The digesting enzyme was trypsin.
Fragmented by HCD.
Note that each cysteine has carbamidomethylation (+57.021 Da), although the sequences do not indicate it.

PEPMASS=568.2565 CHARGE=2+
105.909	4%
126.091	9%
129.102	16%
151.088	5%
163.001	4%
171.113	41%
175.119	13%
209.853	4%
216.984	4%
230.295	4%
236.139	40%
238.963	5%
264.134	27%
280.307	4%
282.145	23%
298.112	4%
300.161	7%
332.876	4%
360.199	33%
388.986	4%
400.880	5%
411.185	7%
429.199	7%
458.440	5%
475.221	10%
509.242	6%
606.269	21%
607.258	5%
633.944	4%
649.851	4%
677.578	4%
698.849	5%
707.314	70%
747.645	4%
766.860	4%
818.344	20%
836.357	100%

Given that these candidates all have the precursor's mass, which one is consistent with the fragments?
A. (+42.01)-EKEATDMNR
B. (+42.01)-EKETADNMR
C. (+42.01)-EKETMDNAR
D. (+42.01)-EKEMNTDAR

The answer is C, (+42.01)-EKETMDNAR. The counts of b and y ions that match are 5 for A, 6 for B, 8 for C and 5 for D.

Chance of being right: 99%
Fragment assignments: y1 175.119 | b2-H2O 282.145 | b2 300.161 | y3 360.199 | b3-H2O 411.185 | b3 429.199 | y4 475.221 | y5 606.269 | y6 707.314 | y7-H2O 818.344 | y7 836.357